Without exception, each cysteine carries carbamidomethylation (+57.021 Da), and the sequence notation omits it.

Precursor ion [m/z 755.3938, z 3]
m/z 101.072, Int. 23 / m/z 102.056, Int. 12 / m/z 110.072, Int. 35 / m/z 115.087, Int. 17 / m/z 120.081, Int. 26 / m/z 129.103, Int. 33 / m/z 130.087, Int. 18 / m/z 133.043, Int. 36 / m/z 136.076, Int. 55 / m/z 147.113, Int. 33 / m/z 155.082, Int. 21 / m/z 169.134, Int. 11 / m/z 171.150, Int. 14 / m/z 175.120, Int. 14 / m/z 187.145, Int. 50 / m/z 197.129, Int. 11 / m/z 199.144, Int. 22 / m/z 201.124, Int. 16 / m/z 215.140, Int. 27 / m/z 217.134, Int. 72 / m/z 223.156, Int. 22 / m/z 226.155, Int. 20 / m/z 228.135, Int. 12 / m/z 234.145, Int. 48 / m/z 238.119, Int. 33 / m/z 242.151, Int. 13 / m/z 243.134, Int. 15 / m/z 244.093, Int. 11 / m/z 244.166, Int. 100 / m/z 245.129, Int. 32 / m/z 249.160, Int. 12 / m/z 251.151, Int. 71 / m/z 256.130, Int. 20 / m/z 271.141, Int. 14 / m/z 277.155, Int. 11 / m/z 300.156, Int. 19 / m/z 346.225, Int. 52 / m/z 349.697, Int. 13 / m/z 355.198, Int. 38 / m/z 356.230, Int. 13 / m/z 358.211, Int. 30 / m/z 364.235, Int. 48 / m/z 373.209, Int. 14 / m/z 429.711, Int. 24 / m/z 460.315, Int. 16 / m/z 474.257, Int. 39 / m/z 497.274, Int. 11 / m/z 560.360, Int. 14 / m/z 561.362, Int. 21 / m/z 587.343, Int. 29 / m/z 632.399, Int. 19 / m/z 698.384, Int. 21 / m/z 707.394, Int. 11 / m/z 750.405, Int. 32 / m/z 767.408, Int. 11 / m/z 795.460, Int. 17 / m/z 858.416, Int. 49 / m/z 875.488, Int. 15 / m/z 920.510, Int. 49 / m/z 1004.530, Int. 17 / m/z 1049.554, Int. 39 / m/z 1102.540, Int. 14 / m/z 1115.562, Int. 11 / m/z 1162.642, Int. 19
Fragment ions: immonium E 102.056 | immonium F 120.081 | y1-H2O 129.103 | y1-NH3 130.087 | immonium C(cam) 133.043 | immonium Y 136.076 | y1 147.113 | y2-H2O 226.155 | y2 244.166 | internal-LEG 300.156 | b5(2+) 349.697 | y3-H2O 355.198 | b2 356.230 | internal-PFL 358.211 | y3 373.209 | b6(2+) 429.711 | y4 474.257 | y5 587.343 | b5 698.384 | y6 750.405 | b6 858.416 | y8 920.510 | y9 1049.554 | b8 1102.540 | y10 1162.642
Best match: LK[GG]DLNCPFLEGLYITEPK
ID confidence: very high, 99%
Close rivals: none close
Chemical formula: C103H162N24O31S
Calculated monoisotopic mass: 2263.1559 Da
Share of listed intensity explained: 46%
Organism: Homo sapiens
Measured neutral mass: 2263.160 Da
Order not shown by the fragments: L1-K2, D3-N5, P7-F8, G11-L12

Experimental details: The sample comes from Homo sapiens. The sample: strain: U2OS; material: cells; treatment: MG132 (proteasome inhibitor); dose: 10 µM; time: 4 h; medium: DMEM with 10% fetal bovine serum; extract: diGly (K-ε-GG) antibody enrichment; fraction: pool P2. Protease for the digest: trypsin. Run on Q Exactive, fragmented with HCD.